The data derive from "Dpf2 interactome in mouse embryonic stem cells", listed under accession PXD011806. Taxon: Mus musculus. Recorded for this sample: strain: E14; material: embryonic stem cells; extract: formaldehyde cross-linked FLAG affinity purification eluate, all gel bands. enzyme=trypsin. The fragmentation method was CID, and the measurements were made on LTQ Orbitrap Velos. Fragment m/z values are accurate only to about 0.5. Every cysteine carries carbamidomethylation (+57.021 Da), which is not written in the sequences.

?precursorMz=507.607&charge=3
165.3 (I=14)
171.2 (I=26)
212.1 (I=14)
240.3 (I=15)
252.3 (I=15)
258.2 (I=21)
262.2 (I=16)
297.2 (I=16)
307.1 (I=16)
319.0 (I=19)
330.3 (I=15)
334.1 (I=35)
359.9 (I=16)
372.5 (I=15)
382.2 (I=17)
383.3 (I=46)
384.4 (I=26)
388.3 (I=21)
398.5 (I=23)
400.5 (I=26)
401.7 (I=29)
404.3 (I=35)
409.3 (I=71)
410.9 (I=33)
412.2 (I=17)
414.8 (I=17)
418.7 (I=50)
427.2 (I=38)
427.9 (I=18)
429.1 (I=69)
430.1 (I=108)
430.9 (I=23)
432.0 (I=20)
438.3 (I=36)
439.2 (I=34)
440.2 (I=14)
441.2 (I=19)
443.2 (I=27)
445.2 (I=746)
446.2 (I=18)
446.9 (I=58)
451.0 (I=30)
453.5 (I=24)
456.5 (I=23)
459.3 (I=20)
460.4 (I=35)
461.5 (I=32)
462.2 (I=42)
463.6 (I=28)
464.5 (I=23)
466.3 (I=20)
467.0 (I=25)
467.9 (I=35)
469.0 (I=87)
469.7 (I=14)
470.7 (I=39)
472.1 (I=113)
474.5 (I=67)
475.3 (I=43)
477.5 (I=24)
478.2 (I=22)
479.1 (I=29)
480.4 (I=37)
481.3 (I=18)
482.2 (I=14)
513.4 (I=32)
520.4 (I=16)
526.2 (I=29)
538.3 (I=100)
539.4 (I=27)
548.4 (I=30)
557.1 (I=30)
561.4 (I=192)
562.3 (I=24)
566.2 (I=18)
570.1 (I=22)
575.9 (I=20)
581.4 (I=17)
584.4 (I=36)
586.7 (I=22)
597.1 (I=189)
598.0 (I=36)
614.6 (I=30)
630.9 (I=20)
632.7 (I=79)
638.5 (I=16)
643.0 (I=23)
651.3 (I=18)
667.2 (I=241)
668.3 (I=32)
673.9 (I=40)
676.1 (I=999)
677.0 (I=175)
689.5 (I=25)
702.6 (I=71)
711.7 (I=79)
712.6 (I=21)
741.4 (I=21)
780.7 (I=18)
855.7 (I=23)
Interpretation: VASAAAKAALEEFSR - 0.99
Mods: none; Chemical formula: C66H109N19O22; Calculated monoisotopic mass: 1519.7995 Da; Intensity explained: 50%; From protein: SWI/SNF complex subunit SMARCC1 (Smarcc1, P97496); Location: 709-723; Organism: Mus musculus; Observed mass: 1519.799 Da; Residues the ladder does not order: V1-A2, A6-A9, F13-R15
Fragment assignments:
  409.3 y3+
  538.3 y4+
  667.2 y5+
  561.4 y10++
  597.1 y11++
  676.1 y13++
  171.2 b2+
  258.2 b3+
  741.4 b9+
  445.2 y13-H2O+++
  469.0 y14-H2O+++ or y14-NH3+++
  539.4 y4+ M+1
  668.3 y5+ M+1